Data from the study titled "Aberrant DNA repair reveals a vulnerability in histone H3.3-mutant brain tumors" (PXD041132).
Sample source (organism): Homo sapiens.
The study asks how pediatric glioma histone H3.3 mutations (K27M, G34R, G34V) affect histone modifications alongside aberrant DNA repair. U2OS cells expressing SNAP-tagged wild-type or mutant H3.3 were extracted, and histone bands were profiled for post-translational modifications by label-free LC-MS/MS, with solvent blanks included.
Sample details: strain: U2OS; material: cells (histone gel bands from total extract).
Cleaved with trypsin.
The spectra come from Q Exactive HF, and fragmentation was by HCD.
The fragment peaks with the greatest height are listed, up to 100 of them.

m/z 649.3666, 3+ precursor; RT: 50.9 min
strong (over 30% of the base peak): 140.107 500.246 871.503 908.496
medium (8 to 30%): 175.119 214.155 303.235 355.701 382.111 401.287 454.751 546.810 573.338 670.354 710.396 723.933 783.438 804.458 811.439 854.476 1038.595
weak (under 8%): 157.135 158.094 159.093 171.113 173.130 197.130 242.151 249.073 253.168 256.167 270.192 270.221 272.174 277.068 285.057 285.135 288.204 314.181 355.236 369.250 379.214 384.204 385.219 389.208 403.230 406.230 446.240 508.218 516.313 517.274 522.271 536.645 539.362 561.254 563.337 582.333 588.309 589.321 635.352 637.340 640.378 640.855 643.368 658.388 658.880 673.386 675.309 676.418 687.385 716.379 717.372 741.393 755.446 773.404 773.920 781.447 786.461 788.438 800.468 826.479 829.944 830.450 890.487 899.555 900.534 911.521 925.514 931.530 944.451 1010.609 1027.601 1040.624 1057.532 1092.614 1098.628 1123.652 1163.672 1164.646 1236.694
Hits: {"LRDNGLLAK[Carbamidomethyl]PTHGDIIR": 0.75, "something unlisted": 0.25}
Observed mass: 1945.078 Da
Peak assignments:
175.119: y1 +R
288.204: y2 +I
401.287: y3 +I
516.313: y4 +D
573.338: y5 +G
710.396: y6 +H
355.701: y6²⁺
811.439: y7 +T
406.230: y7²⁺
908.496: y8 +P
454.751: y8²⁺
1164.646: y10 +AK[Carbamidomethyl]
781.447: y14²⁺
270.192: b2 +LR
385.219: b3 +D
1038.595: b9
1236.694: b11 +PT
687.385: b12²⁺ +H
773.404: b14²⁺ +GD
829.944: b15²⁺ +I
158.094: y1-NH3
890.487: y8-H2O
446.240: y8-NH3²⁺
830.450: y15-NH3²⁺
253.168: b2-NH3
1010.609: a9
643.368: prec-H2O³⁺
355.236: internal-GLLA
508.218: internal-PTHGD